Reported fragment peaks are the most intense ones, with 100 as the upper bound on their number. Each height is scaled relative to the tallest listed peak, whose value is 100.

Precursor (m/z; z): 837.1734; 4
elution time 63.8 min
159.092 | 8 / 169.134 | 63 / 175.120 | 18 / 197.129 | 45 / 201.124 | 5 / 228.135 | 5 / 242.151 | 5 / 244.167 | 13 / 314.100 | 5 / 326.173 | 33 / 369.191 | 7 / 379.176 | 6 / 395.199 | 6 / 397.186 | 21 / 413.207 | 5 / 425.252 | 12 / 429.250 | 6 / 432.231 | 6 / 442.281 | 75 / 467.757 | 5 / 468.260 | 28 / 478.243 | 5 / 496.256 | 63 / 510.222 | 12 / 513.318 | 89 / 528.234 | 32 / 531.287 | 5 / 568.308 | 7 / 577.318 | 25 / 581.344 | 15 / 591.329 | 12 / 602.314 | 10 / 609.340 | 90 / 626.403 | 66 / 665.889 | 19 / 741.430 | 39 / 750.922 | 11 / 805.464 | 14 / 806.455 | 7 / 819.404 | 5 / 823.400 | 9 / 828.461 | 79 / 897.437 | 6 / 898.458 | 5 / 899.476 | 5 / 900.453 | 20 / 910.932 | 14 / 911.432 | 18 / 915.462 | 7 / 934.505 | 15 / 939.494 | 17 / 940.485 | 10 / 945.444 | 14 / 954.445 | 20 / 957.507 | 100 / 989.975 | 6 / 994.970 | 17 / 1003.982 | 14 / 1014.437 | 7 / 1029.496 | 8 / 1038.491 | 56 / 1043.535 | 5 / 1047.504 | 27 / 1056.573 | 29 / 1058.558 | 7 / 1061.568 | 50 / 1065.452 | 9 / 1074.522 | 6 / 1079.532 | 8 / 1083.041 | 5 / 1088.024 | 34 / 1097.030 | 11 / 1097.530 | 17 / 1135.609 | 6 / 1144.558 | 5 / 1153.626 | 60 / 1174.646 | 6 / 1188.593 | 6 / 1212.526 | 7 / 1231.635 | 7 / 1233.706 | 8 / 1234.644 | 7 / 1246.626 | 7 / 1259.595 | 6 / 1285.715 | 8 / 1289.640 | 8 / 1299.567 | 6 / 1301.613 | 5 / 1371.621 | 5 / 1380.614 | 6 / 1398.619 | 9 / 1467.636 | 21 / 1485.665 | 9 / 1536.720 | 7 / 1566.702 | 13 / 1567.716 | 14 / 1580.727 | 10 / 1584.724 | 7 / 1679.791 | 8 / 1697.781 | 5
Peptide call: TGTHVLPVEQGDMNGHFSVSVPVESDIAPVAR (firm, 99%)
PTMs: none
Elemental formula: C145H229N41O48S
Precursor mass error: +5.5 ppm
Explained intensity: 73%
Backbone bonds with an ion: 19 of 31
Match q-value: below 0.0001
Protein's organism: Zalophus californianus
Observed mass: 3344.664 Da
Order taken from the database: T1-H4, P7-V8, Q10-G15, H16-F17, P29-A31
Explained peaks: 169.134 = internal-PV-28; 175.120 = y(1); 197.129 = internal-PV; 326.173 = internal-PVE; 369.191 = a(4); 379.176 = b(4)-18; 397.186 = b(4); 413.207 = internal-PVES; 425.252 = y(4)-17; 442.281 = y(4); 467.757 = b(9)^2; 468.260 = a(5); 478.243 = b(5)-18; 496.256 = b(5); 513.318 = y(5); 528.234 = internal-PVESD; 568.308 = y(11)-18^2; 577.318 = y(11)^2; 581.344 = a(6); 591.329 = b(6)-18; 609.340 = b(6); 626.403 = y(6); 741.430 = y(7); 805.464 = b(8); 828.461 = y(8); 910.932 = b(17)^2; 911.432 = b(17)^2+i; 934.505 = b(9); 939.494 = y(9)-18; 940.485 = y(9)-17; 945.444 = b(18)-18^2; 954.445 = b(18)^2; 957.507 = y(9); 994.970 = b(19)-18^2; 1003.982 = b(19)^2; 1038.491 = b(20)-18^2; 1047.504 = b(20)^2; 1056.573 = y(10); 1088.024 = b(21)-18^2; 1097.030 = b(21)^2; 1097.530 = b(21)^2+i; 1135.609 = y(11)-18; 1153.626 = y(11); 1536.720 = b(15)

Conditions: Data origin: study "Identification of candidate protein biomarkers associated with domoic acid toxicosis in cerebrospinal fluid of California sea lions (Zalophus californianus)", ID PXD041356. Species of origin: Zalophus californianus. Conditions of this sample: material: cerebrospinal fluid; setting: stranded animals in rehabilitation, collected post-mortem. Enzyme: trypsin. Instrument | Orbitrap Fusion Lumos.